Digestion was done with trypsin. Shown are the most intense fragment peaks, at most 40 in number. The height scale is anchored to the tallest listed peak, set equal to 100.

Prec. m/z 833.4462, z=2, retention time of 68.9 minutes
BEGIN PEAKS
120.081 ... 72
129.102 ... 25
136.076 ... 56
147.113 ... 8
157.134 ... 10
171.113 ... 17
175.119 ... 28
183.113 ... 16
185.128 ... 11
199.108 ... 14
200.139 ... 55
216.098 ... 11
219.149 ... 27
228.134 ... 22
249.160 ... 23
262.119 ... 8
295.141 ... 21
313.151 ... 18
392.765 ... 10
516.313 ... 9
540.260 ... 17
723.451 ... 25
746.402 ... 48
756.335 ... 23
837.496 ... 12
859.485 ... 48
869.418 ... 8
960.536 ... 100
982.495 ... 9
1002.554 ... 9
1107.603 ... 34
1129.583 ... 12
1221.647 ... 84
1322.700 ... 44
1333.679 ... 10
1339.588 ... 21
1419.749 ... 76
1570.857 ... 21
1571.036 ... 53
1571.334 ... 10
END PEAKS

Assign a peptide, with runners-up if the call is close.
FVPTNFTLTEVLER
Assignment confidence: confident

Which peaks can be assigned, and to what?
imm. F at 120.081, int(PT-CO) at 171.113, y1 at 175.119, int(PT) at 199.108, int(TN) at 216.098, a2 at 219.149, int(NF) at 262.119, int(PTN-H2O) at 295.141, int(PTN) at 313.151, y4 at 516.313, y6 at 746.402, y7 at 859.485, y8 at 960.536, y9 at 1107.603, y10 at 1221.647, y11 at 1322.700, y12 at 1419.749

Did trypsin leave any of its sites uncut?
No site was missed.